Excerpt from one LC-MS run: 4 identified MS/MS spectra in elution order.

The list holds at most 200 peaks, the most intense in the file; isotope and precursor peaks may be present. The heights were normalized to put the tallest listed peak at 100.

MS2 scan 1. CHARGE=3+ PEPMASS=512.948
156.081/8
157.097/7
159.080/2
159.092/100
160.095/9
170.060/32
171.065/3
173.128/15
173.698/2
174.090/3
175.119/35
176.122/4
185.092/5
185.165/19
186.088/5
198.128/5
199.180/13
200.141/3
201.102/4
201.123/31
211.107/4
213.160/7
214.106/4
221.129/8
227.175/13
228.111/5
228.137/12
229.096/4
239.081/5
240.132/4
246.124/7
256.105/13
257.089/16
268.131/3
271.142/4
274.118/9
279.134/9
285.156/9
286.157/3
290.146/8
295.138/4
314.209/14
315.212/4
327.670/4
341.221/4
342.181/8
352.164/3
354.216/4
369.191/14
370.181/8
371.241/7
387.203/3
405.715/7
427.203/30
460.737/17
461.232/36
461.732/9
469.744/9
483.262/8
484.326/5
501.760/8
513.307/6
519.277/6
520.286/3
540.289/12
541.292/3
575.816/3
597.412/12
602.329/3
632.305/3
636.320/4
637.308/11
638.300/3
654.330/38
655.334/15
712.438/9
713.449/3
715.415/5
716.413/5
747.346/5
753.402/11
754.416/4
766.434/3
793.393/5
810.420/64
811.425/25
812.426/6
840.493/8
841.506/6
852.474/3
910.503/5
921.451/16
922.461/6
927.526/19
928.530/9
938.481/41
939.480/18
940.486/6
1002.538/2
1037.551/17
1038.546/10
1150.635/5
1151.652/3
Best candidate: WSLLVQGVNLHDR
Estimated confidence: 99%
Calculated mass: 1535.8209 Da | Backbone bonds with an ion: 11 of 12 | Protein's organism: Cupriavidus metallidurans
Marked peaks: 175.119 -> y1 +R; 290.146 -> y2 +D; 427.203 -> y3 +H; 214.106 -> y3^2; 540.289 -> y4 +L; 654.330 -> y5 +N; 327.670 -> y5^2; 753.402 -> y6 +V; 810.420 -> y7 +G; 405.715 -> y7^2; 938.481 -> y8 +Q; 469.744 -> y8^2; 1037.551 -> y9 +V; 519.277 -> y9^2; 1150.635 -> y10 +L; 575.816 -> y10^2; 274.118 -> b2 +WS; 387.203 -> b3 +L; 636.320 -> y5-18; 637.308 -> y5-17; 793.393 -> y7-17; 921.451 -> y8-17; 460.737 -> y8-18^2; 461.232 -> y8-17^2; 256.105 -> b2-18; 369.191 -> b3-18; 766.434 -> b7-18; 246.124 -> a2; 157.097 -> int GV; 173.128 -> int SL-28; 185.165 -> int LV-28; 186.088 -> int QG; 199.180 -> int LL-28; 200.141 -> int VQ-28; 201.123 -> int SL; 213.160 -> int LV; 227.175 -> int LL; 228.137 -> int VQ; 271.142 -> int GVN; 285.156 -> int VQG; 314.209 -> int SLL; 341.221 -> int LVQ; 159.092 -> Imm-W; 160.095 -> Imm-W iso1; 176.122 -> y1 iso1; 286.157 -> int VQG iso1; 315.212 -> int SLL iso1; 461.732 -> y8-17^2 iso1; 541.292 -> y4 iso1; 655.334 -> y5 iso1; 811.425 -> y7 iso1; 812.426 -> y7 iso2; 922.461 -> y8-17 iso1; 939.480 -> y8 iso1; 940.486 -> y8 iso2; 1038.546 -> y9 iso1

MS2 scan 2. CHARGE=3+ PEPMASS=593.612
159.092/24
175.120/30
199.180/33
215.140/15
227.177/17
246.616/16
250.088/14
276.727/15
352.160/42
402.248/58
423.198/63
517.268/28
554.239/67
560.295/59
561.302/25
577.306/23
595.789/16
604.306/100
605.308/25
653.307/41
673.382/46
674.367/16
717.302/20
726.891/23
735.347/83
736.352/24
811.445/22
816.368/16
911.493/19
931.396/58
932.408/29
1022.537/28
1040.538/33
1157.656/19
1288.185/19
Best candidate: DVHAMVYDIMSDVQR
Estimated confidence: 99%
Calculated mass: 1777.8127 Da | Backbone bonds with an ion: 11 of 14 | Protein's organism: Cupriavidus metallidurans
Marked peaks: 175.120 -> y1 +R; 402.248 -> y3 +VQ; 517.268 -> y4 +D; 604.306 -> y5 +S; 735.347 -> y6 +M; 352.160 -> b3 +DVH; 423.198 -> b4 +A; 554.239 -> b5 +M; 653.307 -> b6 +V; 816.368 -> b7 +Y; 931.396 -> b8 +D; 605.308 -> y5 iso1; 736.352 -> y6 iso1; 932.408 -> b8 iso1

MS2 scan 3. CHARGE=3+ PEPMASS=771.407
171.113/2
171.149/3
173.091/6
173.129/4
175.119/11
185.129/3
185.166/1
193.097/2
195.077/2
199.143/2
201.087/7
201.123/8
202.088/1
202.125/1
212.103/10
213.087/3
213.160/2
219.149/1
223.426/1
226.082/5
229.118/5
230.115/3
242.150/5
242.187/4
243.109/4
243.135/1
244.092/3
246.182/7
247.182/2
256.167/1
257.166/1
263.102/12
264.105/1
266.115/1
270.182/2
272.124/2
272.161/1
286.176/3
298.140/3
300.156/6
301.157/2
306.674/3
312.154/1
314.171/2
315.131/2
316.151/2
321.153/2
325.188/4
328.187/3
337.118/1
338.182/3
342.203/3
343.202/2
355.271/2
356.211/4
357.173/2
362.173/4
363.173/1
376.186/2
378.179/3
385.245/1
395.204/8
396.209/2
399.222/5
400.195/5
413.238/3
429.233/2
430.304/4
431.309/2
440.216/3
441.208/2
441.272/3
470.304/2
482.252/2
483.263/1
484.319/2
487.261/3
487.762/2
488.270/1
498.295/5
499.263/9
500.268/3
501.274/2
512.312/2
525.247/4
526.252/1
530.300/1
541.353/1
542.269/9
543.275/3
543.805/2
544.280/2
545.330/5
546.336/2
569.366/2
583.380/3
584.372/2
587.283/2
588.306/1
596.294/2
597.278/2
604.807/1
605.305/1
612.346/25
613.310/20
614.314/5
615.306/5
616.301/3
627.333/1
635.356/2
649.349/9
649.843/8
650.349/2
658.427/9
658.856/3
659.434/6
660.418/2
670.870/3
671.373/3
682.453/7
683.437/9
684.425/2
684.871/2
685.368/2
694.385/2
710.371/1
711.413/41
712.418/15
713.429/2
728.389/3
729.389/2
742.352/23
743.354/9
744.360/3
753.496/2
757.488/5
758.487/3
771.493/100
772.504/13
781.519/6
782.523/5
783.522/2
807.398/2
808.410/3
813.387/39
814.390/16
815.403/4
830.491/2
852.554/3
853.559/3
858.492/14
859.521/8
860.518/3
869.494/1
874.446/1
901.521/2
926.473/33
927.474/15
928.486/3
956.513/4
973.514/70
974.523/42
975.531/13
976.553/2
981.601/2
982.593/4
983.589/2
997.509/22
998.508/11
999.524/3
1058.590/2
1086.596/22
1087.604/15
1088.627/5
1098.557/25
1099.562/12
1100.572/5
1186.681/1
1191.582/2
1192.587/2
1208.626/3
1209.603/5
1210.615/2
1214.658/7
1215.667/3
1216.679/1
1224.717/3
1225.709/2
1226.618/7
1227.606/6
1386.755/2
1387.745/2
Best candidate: RQDVLVFDLQTALAEAFGYR
Estimated confidence: 99%
Calculated mass: 2311.1961 Da | Backbone bonds with an ion: 17 of 19 | Protein's organism: Cupriavidus metallidurans
Marked peaks: 175.119 -> y1 +R; 338.182 -> y2 +Y; 395.204 -> y3 +G; 542.269 -> y4 +F; 613.310 -> y5 +A; 742.352 -> y6 +E; 813.387 -> y7 +A; 926.473 -> y8 +L; 997.509 -> y9 +A; 1098.557 -> y10 +T; 1226.618 -> y11 +Q; 400.195 -> b3 +RQD; 499.263 -> b4 +V; 612.346 -> b5 +L; 306.674 -> b5^2; 711.413 -> b6 +V; 356.211 -> b6^2; 858.492 -> b7 +F; 973.514 -> b8 +D; 487.261 -> b8^2; 1086.596 -> b9 +L; 543.805 -> b9^2; 1214.658 -> b10 +Q; 321.153 -> y2-17; 378.179 -> y3-17; 525.247 -> y4-17; 604.807 -> y11-18^2; 694.385 -> b6-17; 649.349 -> b11-18^2; 649.843 -> b11-17^2; 684.871 -> b12-18^2; 830.491 -> a7; 173.091 -> int TA; 185.129 -> int AL; 185.166 -> int VL-28; 201.087 -> int AE; 201.123 -> int DL-28; 212.103 -> int QT-18; 213.160 -> int VL; 229.118 -> int DL; 230.115 -> int QT; 242.150 -> int LQ; 244.092 -> int QD; 256.167 -> int ALA; 263.102 -> int FD; 272.124 -> int AEA; 286.176 -> int TAL; 314.171 -> int LAE; 328.187 -> int DVL; 362.173 -> int VFD; 376.186 -> int FDL; 202.088 -> int AE iso1; 202.125 -> int DL-28 iso1; 264.105 -> int FD iso1; 396.209 -> y3 iso1; 487.762 -> b8^2 iso1; 500.268 -> b4 iso1; 501.274 -> b4 iso2; 526.252 -> y4-17 iso1; 543.275 -> y4 iso1; 544.280 -> y4 iso2; 605.305 -> y11-18^2 iso1; 614.314 -> y5 iso1; 650.349 -> b11-17^2 iso1; 685.368 -> b12-18^2 iso1; 712.418 -> b6 iso1; 743.354 -> y6 iso1; 744.360 -> y6 iso2; 814.390 -> y7 iso1; 927.474 -> y8 iso1; 974.523 -> b8 iso1; 975.531 -> b8 iso2; 998.508 -> y9 iso1; 1087.604 -> b9 iso1; 1099.562 -> y10 iso1; 1100.572 -> y10 iso2; 1215.667 -> b10 iso1; 1216.679 -> b10 iso2

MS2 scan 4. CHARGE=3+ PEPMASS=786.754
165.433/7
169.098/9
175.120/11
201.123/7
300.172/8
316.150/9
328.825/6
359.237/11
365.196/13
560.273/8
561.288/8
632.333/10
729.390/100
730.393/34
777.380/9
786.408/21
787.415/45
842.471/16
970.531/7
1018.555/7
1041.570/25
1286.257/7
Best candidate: ATEFSQLIQWLAQLPASDLAR
Estimated confidence: 90%
Calculated mass: 2357.2379 Da | Backbone bonds with an ion: 9 of 20 | Protein's organism: Cupriavidus metallidurans
Marked peaks: 175.120 -> y1 +R; 359.237 -> y3 +LA; 561.288 -> y5 +SD; 632.333 -> y6 +A; 729.390 -> y7 +P; 365.196 -> y7^2; 842.471 -> y8 +L; 970.531 -> y9 +Q; 1041.570 -> y10 +A; 777.380 -> b7; 169.098 -> int PA; 300.172 -> int WL; 316.150 -> int SDL; 730.393 -> y7 iso1

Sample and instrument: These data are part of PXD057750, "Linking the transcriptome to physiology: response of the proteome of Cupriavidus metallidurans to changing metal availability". Sampled organism(s): Cupriavidus metallidurans CH34. Recorded for this sample: medium: Tris-buffered mineral salt medium with sodium gluconate. Proteins were proteolysed with trypsin. The fragmentation method was HCD, and the measurements were made on Orbitrap Exploris 480.